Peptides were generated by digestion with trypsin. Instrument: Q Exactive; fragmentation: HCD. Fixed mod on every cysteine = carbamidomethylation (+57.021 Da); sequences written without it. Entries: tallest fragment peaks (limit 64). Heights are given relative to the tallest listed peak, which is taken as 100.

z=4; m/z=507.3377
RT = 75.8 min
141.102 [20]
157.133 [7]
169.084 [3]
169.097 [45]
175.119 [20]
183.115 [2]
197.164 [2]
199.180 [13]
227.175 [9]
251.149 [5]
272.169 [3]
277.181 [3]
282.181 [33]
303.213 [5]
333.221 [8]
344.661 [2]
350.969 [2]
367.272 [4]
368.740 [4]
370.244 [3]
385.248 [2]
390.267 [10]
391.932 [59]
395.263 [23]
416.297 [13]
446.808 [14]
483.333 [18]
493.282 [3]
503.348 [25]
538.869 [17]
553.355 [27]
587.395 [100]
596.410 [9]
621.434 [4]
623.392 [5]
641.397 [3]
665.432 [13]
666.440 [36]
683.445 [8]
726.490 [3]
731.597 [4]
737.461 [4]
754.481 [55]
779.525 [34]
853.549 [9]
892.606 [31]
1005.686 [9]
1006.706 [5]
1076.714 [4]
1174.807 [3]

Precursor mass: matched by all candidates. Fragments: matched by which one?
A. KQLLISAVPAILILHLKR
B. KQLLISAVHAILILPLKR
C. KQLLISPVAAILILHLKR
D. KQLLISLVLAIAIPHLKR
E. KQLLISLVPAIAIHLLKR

A - KQLLISAVPAILILHLKR.

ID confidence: 99%
Ions assigned:
| m/z | ion |
|---|---|
| 175.12 | y(1) |
| 303.21 | y(2) |
| 416.30 | y(3) |
| 553.36 | y(4) |
| 277.18 | y(4) 2+ |
| 666.44 | y(5) |
| 779.53 | y(6) |
| 390.27 | y(6) 2+ |
| 892.61 | y(7) |
| 446.81 | y(7) 2+ |
| 1005.69 | y(8) |
| 503.35 | y(8) 2+ |
| 538.87 | y(9) 2+ |
| 587.40 | y(10) 2+ |
| 391.93 | y(10) 3+ |
| 370.24 | b(3) |
| 483.33 | b(4) |
| 596.41 | b(5) |
| 683.45 | b(6) |
| 754.48 | b(7) |
| 853.55 | b(8) |
| 665.43 | b(6)-H2O |
| 333.22 | b(6)-H2O 2+ |
| 737.46 | b(7)-NH3 |
| 368.74 | b(7)-H2O 2+ |
| 726.49 | a(7) |
| 141.10 | internal-PA-CO |
| 169.10 | internal-PA |
| 199.18 | internal-LL-CO |
| 227.18 | internal-LL |
| 251.15 | internal-LH |
| 282.18 | internal-PAI |
| 395.26 | internal-PAIL |
| 621.43 | internal-PAILIL |